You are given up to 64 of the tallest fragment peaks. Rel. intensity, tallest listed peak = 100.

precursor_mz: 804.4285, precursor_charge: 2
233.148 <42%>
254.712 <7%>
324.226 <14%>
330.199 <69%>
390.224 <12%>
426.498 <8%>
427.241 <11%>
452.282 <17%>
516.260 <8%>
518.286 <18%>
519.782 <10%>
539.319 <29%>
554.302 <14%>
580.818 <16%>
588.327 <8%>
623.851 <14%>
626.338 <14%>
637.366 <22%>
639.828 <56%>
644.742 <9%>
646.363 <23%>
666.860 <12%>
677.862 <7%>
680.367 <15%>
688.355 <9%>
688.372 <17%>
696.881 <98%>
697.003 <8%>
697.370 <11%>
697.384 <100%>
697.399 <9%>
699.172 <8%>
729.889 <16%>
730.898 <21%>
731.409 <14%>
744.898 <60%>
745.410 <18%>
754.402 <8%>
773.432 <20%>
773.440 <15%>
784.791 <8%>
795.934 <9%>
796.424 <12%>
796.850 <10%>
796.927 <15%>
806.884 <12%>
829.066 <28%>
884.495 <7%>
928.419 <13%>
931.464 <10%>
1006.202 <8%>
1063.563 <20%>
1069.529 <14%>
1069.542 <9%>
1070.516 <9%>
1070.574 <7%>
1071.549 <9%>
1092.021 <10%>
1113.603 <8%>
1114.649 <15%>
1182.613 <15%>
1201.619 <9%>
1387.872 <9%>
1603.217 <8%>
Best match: SQPLLGSSRQSHPLT
Certainty: 99%
Monoisotopic mass: 1606.8427 Da
Error: -0.2 ppm
Intensity explained: 47%
Bonds covered: 7 of 14
Protein: Tensin-1 (Tns1, E9Q0S6)
Location: 912-926
Protein's organism: Mus musculus
Observed mass: 1606.842 Da
Residues the ladder does not order: S1-Q2, P3-L4, G6-Q10, S11-H12
Labelled peaks: 697.384 = y13^2 isotope; 696.881 = y13^2; 330.199 = y3; 744.898 = b14^2; 639.828 = b12^2; 233.148 = y2; 539.319 = b5; 452.282 = int(QPLL); 688.372 = y13-NH3^2; 1182.613 = y11; 324.226 = int(PLL); 554.302 = y5; 688.355 = b13^2; 1069.542 = y10

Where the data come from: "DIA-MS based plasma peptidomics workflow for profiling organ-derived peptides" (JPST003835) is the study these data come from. The sample under study is from Mus musculus. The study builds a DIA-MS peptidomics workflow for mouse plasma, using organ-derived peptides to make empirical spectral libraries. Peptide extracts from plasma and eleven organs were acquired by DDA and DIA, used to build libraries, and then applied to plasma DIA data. Sample details: material: kidney; extract: endogenous peptide extract. A protease was not used on the sample before the peptides were measured. Spectrometer: timsTOF HT.